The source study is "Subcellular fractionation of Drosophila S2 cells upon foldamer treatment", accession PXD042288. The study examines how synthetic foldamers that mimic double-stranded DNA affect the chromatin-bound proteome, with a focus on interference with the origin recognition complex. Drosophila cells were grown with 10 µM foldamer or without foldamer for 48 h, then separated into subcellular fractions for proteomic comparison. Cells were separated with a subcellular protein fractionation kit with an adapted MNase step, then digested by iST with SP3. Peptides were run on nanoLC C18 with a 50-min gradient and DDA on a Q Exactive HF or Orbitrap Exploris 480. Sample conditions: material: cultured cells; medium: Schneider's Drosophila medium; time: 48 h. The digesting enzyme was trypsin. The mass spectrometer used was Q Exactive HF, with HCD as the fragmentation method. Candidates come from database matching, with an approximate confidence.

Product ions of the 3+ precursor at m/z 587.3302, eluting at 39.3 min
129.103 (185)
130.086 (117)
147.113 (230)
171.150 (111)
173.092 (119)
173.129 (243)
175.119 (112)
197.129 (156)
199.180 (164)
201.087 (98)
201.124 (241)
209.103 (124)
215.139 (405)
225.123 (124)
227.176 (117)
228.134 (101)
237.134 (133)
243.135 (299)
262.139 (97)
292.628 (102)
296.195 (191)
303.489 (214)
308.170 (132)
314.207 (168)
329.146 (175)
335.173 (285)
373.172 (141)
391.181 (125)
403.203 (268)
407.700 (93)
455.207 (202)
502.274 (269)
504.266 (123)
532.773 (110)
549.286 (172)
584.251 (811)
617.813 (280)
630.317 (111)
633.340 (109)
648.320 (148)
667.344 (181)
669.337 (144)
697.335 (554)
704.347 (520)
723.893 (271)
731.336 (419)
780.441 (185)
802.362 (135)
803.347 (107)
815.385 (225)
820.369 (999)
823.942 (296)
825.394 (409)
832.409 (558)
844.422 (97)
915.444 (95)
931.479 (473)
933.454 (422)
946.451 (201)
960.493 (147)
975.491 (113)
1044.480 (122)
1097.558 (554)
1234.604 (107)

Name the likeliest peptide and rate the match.
LSLLVHPDRVPEEQK
Posterior probability: 0.99

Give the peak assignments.
129.103	y(1)-H2O
130.086	y(1)-NH3
147.113	y(1)
173.129	a(2)
201.124	b(2)
296.195	b(3)-H2O
314.207	b(3)
549.286	y(9)^2
617.813	y(10)^2
630.317	y(5)
667.344	y(11)^2
723.893	y(12)^2
780.441	y(13)^2
823.942	y(14)^2
1097.558	y(9)
1234.604	y(10)

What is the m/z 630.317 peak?
The ion y(5) gives the peak at m/z 630.317; it corresponds to the last 5 residues (PEEQK), charge 1+.

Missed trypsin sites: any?
1 in total, after R9.

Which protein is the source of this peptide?
J domain-containing protein CG6693 (CG6693, Q9VGR7), residues 38 to 52.